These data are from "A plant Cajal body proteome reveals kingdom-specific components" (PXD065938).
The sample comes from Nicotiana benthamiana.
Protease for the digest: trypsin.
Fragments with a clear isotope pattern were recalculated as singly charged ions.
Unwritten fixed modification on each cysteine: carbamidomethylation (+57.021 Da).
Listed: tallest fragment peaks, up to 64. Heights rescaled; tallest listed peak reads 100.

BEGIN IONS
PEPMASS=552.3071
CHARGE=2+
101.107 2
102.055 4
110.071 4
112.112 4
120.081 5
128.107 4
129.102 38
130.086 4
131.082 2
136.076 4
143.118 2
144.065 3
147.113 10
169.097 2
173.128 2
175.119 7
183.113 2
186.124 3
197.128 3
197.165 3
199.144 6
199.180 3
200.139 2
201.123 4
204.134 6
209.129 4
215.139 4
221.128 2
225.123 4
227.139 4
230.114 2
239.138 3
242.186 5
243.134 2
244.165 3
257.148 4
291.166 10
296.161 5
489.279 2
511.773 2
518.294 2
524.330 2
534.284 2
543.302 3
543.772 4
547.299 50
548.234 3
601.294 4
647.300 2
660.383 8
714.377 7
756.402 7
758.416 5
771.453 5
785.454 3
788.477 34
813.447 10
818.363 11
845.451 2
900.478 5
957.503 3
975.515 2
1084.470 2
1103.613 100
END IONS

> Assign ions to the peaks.
imm K 101.107
imm E 102.055
y1-H2O 129.102
y1-NH3 130.086
y1 147.113
a2 173.128
b2-H2O 183.113
y2-H2O 186.124
b2 201.123
y2 204.134
y3 291.166
parent-H2O++ 543.302
b5 601.294
b6 714.377
a7 785.454
b7 813.447
b8 900.478
b9 957.503

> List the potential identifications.
SLREDIVSGK, 0.99

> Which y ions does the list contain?
y1, y2 and y3.